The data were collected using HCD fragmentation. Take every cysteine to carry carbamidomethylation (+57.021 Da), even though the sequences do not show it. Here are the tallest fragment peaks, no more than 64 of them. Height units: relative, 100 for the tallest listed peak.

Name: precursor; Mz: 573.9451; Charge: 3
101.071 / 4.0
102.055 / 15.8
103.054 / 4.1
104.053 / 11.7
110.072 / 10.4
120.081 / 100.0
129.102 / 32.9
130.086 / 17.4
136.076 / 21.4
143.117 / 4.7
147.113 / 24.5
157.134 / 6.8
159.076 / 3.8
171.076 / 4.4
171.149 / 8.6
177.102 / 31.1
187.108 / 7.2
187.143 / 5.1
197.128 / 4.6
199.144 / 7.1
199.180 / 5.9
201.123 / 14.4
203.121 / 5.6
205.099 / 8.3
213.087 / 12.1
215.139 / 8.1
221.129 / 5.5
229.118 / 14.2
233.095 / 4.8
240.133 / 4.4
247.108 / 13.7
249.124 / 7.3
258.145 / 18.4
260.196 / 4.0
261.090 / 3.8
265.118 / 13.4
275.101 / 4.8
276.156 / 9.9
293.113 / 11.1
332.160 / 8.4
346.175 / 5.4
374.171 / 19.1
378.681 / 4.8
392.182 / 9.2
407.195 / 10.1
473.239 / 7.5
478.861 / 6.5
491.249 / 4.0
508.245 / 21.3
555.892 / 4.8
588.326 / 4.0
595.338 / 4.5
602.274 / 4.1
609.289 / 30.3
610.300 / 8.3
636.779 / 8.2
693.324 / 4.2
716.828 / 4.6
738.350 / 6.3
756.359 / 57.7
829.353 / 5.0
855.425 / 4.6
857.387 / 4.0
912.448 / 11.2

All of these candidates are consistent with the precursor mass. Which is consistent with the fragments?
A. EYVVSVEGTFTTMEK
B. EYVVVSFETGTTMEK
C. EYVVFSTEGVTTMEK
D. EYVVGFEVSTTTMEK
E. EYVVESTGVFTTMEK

E: EYVVESTGVFTTMEK. The matched b and y ions number 10 for A, 8 for B, 8 for C, 8 for D and 12 for E.

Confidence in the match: secure, 99%
Annotation: a1 (102.055), Imm-M (104.053), Imm-F (120.081), y1-H2O (129.102), y1-NH3 (130.086), Imm-Y (136.076), y1 (147.113), internal TG (159.076), internal VV-CO (171.149), internal VV (199.144), internal VE-CO (201.123), internal TM-CO (205.099), internal FT-CO (221.129), internal VE (229.118), internal TM (233.095), internal FT (249.124), y2-H2O (258.145), internal ME (261.090), a2 (265.118), b2-H2O (275.101), y2 (276.156), b2 (293.113), b3-H2O (374.171), y6++ (378.681), b3 (392.182), y3 (407.195), b4-H2O (473.239), b4 (491.249), y4 (508.245), y5 (609.289), y6-H2O (738.350), y6 (756.359), y7 (855.425), y8 (912.448)